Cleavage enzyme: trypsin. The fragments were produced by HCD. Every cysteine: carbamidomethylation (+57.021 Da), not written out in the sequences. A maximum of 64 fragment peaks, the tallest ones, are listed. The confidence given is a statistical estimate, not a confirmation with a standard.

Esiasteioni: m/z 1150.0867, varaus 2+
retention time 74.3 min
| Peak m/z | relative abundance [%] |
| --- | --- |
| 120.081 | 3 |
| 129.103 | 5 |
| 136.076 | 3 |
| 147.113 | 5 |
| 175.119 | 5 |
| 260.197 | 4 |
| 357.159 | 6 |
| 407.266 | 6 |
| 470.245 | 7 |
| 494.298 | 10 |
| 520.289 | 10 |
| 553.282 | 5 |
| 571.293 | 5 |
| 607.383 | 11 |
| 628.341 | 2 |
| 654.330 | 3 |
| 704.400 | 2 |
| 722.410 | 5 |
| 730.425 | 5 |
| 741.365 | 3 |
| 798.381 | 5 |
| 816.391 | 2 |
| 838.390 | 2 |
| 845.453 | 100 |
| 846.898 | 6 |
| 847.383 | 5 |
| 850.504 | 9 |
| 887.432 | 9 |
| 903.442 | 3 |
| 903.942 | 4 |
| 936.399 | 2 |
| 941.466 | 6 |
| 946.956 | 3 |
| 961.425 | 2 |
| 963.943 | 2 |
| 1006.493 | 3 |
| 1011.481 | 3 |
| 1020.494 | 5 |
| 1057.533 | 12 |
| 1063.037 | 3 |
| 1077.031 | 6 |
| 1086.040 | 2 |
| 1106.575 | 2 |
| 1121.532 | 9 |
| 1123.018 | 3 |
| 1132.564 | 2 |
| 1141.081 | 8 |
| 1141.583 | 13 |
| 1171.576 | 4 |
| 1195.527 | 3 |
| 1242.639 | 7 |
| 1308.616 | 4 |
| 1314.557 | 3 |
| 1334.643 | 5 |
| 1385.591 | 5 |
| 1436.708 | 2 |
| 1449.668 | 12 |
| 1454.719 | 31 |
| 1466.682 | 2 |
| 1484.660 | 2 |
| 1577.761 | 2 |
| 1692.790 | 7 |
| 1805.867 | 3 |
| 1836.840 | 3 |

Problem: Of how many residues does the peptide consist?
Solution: Residue count: 19.

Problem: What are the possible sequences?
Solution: {"VTYRPLDPDNYDKDLSFIK": "near certain, 99%"}

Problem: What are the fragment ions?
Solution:
* 147.113 = y1
* 260.197 = y2
* 407.266 = y3
* 494.298 = y4
* 607.383 = y5
* 722.410 = y6
* 850.504 = y7
* 1242.639 = y10
* 1454.719 = y12
* 520.289 = b4
* 730.425 = b6
* 845.453 = b7
* 1057.533 = b9
* 1171.576 = b10
* 1334.643 = b11
* 1449.668 = b12
* 1577.761 = b13
* 1692.790 = b14
* 846.898 = b14++
* 1805.867 = b15
* 903.442 = b15++
* 946.956 = b16++
* 1020.494 = b17++
* 1077.031 = b18++
* 129.103 = y1-H2O
* 704.400 = y6-H2O
* 1436.708 = y12-H2O
* 838.390 = b14-NH3++
* 1011.481 = b17-H2O++
* 1141.081 = prec-H2O++
* 1141.583 = prec-NH3++
* 120.081 = immonium F
* 136.076 = immonium Y
* 903.942 = b15++ isotope